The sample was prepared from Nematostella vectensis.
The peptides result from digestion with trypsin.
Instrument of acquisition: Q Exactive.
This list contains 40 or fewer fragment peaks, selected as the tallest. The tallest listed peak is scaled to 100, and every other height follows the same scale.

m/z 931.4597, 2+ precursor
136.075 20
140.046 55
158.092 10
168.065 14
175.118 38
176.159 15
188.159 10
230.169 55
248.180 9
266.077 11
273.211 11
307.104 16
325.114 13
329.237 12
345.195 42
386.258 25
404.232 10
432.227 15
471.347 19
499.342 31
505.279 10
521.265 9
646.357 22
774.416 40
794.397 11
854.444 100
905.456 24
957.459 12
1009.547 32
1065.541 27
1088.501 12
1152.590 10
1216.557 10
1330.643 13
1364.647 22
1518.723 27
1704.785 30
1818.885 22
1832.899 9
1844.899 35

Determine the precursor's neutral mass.
Subtract 1.00728 from the m/z and multiply the result by 2: 1860.905 Da.

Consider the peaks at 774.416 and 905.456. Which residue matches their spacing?
Gap of 131.040 observed, consistent with residue mass 131.040 for methionine (M).

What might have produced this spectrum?
[TMT6plex]-DSTLQMYSSVGTSTR (confident)

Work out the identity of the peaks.
immonium Y = 136.075, y1-NH3 = 158.092, y1 = 175.118, tag ion = 230.169, b1 = 345.195, a2 = 404.232, b2 = 432.227, a3 = 505.279, y5 = 521.265, b4 = 646.357, b5 = 774.416, y8 = 794.397, b6 = 905.456, y9 = 957.459, y10 = 1088.501, y11 = 1216.557

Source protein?
Uncharacterized protein (NEMVEDRAFT_v1g197457, A7RI46), residues 663 to 677.

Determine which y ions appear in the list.
y1, y5, y8, y9, y10 and y11.

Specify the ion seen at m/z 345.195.
The signal at m/z 345.195 corresponds to b1, namely the first residue (D), charge 1+.

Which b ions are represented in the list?
b1, b2, b4, b5 and b6.